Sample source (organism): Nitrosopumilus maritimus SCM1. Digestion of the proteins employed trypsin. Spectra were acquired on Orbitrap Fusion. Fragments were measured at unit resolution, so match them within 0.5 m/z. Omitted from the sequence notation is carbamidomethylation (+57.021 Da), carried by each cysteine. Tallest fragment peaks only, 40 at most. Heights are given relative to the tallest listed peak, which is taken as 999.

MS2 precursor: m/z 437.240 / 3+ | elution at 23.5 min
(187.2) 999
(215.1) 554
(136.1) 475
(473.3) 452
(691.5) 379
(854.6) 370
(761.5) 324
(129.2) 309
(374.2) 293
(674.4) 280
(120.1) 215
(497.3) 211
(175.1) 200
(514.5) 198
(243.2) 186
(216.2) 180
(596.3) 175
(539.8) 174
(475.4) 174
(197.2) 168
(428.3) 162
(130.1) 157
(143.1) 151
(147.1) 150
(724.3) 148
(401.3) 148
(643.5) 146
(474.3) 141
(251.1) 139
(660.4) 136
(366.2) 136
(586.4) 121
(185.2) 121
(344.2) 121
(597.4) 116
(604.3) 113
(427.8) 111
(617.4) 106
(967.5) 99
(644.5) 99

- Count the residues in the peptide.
  It contains 12 residues.

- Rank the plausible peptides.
  * HIDMVAGIVAQR, probability 0.99

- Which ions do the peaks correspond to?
  y1 175.1
b2 251.1
b3 366.2
y3 374.2
y4 473.3
y4 iso1 474.3
b4 497.3
y5 586.4
b5 596.3
y6 643.5
b7 724.3

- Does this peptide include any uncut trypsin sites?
  Zero missed sites.

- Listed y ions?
  y1, y3, y4, y5 and y6.

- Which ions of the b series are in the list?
  b2, b3, b4, b5 and b7.

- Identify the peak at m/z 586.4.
  Ion y5 is the peak at m/z 586.4: the last 5 residues (IVAQR), charge 1+.